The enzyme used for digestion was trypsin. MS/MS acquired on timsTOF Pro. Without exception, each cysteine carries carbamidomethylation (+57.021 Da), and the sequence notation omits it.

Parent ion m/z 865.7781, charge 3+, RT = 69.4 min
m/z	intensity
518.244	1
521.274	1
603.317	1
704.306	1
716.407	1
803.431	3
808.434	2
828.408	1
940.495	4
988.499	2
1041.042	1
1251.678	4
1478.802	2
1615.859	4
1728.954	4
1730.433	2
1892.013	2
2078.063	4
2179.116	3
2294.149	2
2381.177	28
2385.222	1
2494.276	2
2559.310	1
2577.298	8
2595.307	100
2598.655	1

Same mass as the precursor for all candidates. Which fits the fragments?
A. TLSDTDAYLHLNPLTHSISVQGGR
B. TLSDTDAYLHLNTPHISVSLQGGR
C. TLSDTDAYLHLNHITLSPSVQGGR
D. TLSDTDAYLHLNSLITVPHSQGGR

Choose A, TLSDTDAYLHLNPLTHSISVQGGR.

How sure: 99%
Identified fragments:
| m/z | ion |
|---|---|
| 518.24 | b5 |
| 521.27 | y10++ |
| 603.32 | y6 |
| 704.31 | b7 |
| 716.41 | y7 |
| 803.43 | y8 |
| 808.43 | y15++ |
| 828.41 | b15++ |
| 940.50 | y9 |
| 988.50 | b18-NH3++ |
| 1251.68 | y12 |
| 1478.80 | y14 |
| 1615.86 | y15 |
| 1728.95 | y16 |
| 1892.01 | y17 |
| 2078.06 | y19 |
| 2179.12 | b20 |
| 2294.15 | y21 |
| 2381.18 | y22 |
| 2494.28 | y23 |
| 2595.31 | prec |